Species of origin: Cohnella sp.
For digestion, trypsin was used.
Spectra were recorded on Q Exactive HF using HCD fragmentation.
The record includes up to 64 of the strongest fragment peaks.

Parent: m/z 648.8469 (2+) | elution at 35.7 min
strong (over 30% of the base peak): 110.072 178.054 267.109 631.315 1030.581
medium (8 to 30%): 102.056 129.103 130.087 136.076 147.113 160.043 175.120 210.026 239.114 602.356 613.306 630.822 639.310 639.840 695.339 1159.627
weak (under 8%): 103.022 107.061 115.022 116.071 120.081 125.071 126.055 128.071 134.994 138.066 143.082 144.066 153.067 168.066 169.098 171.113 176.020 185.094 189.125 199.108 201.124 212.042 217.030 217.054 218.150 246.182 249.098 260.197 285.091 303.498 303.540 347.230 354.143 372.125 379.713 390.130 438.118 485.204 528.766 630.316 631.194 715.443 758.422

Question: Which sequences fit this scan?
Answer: HESVELPASTVK (0.99)

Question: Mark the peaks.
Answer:
102.056: Imm-E
110.072: Imm-H
129.103: y1-18
130.087: y1-17
147.113: y1
239.114: a2
246.182: y2
249.098: b2-18
267.109: b2
347.230: y3
354.143: b3
602.356: y6
639.840: prec-18^2+
695.339: b6
715.443: y7
1030.581: y10
1159.627: y11

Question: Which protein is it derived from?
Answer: Small ribosomal subunit protein uS8 (rpsH, A0A3D9HUC9, Cohnella phaseoli), residues 22 to 33 (other genes whose proteins hold it: 1).

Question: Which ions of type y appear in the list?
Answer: y1, y2, y3, y6, y7, y10 and y11.